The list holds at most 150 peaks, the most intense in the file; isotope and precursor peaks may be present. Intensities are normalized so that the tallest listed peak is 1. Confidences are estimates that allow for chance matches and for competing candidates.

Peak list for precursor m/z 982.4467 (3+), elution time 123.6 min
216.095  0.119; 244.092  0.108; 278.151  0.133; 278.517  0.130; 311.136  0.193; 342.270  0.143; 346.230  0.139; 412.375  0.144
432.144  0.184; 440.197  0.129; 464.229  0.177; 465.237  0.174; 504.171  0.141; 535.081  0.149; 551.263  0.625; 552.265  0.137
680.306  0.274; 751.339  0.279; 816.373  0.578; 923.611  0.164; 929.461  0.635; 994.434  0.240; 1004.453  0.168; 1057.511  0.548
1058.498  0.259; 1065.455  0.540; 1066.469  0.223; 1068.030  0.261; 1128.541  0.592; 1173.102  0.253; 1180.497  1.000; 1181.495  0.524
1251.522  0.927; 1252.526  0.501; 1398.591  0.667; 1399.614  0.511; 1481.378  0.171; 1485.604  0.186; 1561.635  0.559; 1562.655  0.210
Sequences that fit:
- KQDLEDSLQAQQYFADANEAESWMK | confident, 99%
Elemental formula: C127H189N33O46S
Calculated mass: 2944.3185 Da
Mass error: -0.1 ppm
Intensity explained: 71%
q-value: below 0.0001
Protein match: SPTA (MEDL_68691, A0A8S3VPY6)
Neutral mass: 2944.318 Da
Fragment ions: 278.151 is y2, 464.229 is y3, 551.263 is y4, 680.306 is y5, 751.339 is y6, 994.434 is y8, 1065.455 is y9, 1180.497 is y10, 1251.522 is y11, 1398.591 is y12, 1561.635 is y13, 816.373 is b7, 929.461 is b8, 1057.511 is b9, 1128.541 is b10, 216.095 is QD-CO internal, 244.092 is QD internal, 311.136 is YF internal, 552.265 is y4 13C, 1181.495 is y10 13C, 1252.526 is y11 13C

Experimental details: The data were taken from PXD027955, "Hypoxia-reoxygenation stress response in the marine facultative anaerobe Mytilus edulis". Taxonomy: Mytilus edulis. Recorded for this sample: material: digestive gland mitochondria; extract: phosphoprotein enrichment; treatment: hypoxia-reoxygenation (10 min anoxia, 15 min reoxygenation). The peptides come from proteins digested with trypsin. Acquisition instrument: Q Exactive.